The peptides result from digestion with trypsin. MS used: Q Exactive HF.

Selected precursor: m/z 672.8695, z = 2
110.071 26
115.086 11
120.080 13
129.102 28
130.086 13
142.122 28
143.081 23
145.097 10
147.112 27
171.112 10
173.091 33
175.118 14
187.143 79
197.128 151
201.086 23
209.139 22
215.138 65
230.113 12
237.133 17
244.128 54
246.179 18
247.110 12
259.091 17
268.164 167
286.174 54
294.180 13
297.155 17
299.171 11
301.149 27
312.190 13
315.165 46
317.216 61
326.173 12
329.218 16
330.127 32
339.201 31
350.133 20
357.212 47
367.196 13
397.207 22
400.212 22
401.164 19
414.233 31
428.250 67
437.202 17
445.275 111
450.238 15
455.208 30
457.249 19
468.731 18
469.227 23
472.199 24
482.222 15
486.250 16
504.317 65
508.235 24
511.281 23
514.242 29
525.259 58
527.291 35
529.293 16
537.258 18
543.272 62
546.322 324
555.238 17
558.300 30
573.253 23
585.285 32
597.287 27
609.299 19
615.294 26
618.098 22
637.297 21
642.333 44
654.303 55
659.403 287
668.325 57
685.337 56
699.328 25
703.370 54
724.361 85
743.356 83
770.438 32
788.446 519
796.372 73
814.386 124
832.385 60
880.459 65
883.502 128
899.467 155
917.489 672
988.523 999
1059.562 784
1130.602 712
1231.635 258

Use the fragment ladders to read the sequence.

For precursor m/z 672.8695 and charge 2+: neutral mass 1343.724 Da.

y ions in order from the C-terminus, measured from water plus a proton (19.018):
y1 147.112: +128.094 = K
y2 246.179: +99.067 = V
y3 317.216: +71.037 = A
y4 445.275: +128.059 = Q
y5 546.322: +101.047 = T
y6 659.403: +113.081 = L/I
y7 788.446: +129.043 = E
y8 917.489: +129.043 = E
y9 988.523: +71.034 = A
y10 1059.562: +71.039 = A
y11 1130.602: +71.040 = A
y12 1231.635: +101.033 = T
Delta (MH+ - last y): 113.10 = L/I

b series, N-terminal end first, starting from the mass of a proton (1.007):
b2 215.138: +214.131 = a gap that fits L/I + T (order open)
b3 286.174: +71.036 = A
b4 357.212: +71.038 = A
b5 428.250: +71.038 = A

matched_peptide = LTAAAEELTQAVK; calculated_mass = 1343.730 Da. The masses do not tell L from I, so that choice is not read from the ladders.

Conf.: high, 99%
Assigned peaks: 115.086 -> int(AA-CO); 129.102 -> y1-H2O; 130.086 -> y1-NH3; 143.081 -> int(AA); 145.097 -> int(TA-CO); 147.112 -> y1; 171.112 -> int(AV); 173.091 -> int(TA); 187.143 -> a2; 197.128 -> b2-H2O; 201.086 -> int(AE); 215.138 -> b2; 230.113 -> int(TQ); 244.128 -> int(TAA); 246.179 -> y2; 259.091 -> int(EE); 268.164 -> b3-H2O; 286.174 -> b3; 299.171 -> int(QAV); 301.149 -> int(TQA); 315.165 -> int(TAAA); 317.216 -> y3; 329.218 -> a4; 330.127 -> int(AEE); 339.201 -> b4-H2O; 357.212 -> b4; 401.164 -> int(AAEE); 414.233 -> int(LTQA); 428.250 -> b5; 445.275 -> y4; 450.238 -> y8-H2O^2+; 486.250 -> y9-NH3^2+; 529.293 -> y5-NH3; 546.322 -> y5; 659.403 -> y6; 668.325 -> b7-H2O; 770.438 -> y7-H2O; 788.446 -> y7; 917.489 -> y8; 988.523 -> y9; 1059.562 -> y10; 1130.602 -> y11; 1231.635 -> y12